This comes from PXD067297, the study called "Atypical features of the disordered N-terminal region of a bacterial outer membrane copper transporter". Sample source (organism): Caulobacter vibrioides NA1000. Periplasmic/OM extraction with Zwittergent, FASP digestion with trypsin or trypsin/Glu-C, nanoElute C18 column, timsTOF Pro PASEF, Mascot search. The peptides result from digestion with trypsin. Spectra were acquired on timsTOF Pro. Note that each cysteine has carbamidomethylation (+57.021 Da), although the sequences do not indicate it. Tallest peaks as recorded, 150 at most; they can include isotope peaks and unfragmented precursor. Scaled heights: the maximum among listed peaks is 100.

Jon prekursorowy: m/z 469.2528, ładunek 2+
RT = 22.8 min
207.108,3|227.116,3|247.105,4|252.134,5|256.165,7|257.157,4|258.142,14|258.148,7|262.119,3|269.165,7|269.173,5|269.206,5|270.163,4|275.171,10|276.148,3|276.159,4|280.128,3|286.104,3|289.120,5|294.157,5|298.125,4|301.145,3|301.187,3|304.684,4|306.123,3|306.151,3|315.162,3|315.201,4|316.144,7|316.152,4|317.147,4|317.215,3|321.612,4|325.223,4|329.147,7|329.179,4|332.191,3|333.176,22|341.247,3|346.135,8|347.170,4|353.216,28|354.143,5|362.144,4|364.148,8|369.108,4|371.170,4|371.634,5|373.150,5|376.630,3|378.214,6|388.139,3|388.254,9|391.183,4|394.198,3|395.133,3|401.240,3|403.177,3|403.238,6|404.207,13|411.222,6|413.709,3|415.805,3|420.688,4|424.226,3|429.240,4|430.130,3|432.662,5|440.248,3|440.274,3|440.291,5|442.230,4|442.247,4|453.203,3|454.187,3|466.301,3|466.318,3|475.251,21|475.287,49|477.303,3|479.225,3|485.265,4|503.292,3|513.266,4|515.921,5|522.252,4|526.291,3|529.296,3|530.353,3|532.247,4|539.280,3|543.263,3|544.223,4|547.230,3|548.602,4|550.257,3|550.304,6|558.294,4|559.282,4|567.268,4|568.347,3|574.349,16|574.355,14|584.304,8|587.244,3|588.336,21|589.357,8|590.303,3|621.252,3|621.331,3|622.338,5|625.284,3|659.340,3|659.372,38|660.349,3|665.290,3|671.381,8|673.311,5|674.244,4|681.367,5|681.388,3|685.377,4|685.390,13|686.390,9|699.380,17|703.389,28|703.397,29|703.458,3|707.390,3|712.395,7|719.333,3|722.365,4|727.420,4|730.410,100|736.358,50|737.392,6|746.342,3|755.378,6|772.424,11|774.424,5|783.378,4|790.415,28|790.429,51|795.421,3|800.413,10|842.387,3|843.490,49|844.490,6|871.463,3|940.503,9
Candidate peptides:
1. FSEVSLQK	99%
Elemental formula: C42H68N10O14; Monoisotopic mass: 936.4916 Da; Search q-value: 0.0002; Protein: DUF2336 domain-containing protein (CCNA_02408, A0A0H3CC06); Precursor neutral mass: 936.491 Da; Order taken from the database: Q7-K8
Interpreted peaks: 790.429 y7 | 475.287 y4 | 703.397 y6 | 258.142 y2-NH3 | 574.355 y5 | 685.390 y6-H2O | 772.424 y7-H2O | 275.171 y2 | 686.390 y6-H2O isotope | 388.254 y3 | 364.148 b3 | 346.135 b3-H2O | 329.179 internal SLQ | 316.152 internal SEV